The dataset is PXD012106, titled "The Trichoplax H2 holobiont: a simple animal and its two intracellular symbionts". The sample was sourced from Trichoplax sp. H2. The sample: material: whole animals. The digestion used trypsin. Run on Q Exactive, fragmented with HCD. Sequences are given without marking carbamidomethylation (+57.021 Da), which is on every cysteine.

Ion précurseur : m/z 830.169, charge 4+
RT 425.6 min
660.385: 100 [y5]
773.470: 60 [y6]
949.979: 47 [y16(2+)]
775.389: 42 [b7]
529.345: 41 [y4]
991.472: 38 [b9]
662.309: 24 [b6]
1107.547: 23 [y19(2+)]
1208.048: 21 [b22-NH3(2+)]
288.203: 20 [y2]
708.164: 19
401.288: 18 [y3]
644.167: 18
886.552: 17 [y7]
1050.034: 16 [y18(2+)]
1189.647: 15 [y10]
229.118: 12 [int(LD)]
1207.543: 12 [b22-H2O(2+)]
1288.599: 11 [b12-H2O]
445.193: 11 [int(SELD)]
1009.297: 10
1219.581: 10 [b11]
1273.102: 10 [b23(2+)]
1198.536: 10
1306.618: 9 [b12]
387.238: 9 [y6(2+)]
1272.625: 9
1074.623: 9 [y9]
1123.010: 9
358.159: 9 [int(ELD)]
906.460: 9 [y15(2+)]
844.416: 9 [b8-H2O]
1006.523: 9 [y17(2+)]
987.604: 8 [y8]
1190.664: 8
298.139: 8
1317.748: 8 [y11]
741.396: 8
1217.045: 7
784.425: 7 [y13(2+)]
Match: KAFDEAISELDSLSEDSYKDSTLIMQLLR
Confidence: firm, 99%
Modified residues: none; Matched intensity: 86%; Bonds covered: 19 of 28; Observed mass: 3316.647 Da